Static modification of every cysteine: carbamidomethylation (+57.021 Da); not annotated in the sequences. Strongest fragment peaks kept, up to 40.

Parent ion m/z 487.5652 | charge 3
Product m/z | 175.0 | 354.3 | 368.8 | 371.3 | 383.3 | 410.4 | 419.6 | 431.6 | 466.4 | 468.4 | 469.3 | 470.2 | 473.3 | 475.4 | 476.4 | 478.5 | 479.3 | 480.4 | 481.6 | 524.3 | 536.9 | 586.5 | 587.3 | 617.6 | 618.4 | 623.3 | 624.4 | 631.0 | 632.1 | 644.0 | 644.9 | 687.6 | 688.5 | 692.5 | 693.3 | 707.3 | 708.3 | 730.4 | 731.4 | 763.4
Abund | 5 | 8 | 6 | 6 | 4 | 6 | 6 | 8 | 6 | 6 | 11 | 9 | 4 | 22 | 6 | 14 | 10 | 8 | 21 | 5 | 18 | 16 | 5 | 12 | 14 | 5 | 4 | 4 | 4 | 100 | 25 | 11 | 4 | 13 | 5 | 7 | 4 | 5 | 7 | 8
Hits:
1) SSDVLHDPWYNK: 99%
Modified residues: none | Formula: C66H93N17O21 | Error: +0.4 ppm | Share of listed intensity explained: 40% | Taxon: Ceratopteris richardii | Order not shown by the fragments: L5-D7, P8-K12
Fragment ions:
- 175.0: b2
- 481.6: p-H2O^3+
- 536.9: y8^2+
- 586.5: y9^2+
- 644.0: y10^2+
- 687.6: y11^2+
- 707.3: y5

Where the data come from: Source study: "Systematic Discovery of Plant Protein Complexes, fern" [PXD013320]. The sample material stems from Ceratopteris richardii. Sample details: run type: fraction series; material: frond extract; extract: native extract, size exclusion chromatography. The enzyme used for digestion was trypsin. Tandem mass spectra were obtained on Orbitrap Fusion. Fragment m/z values are accurate only to about 0.5.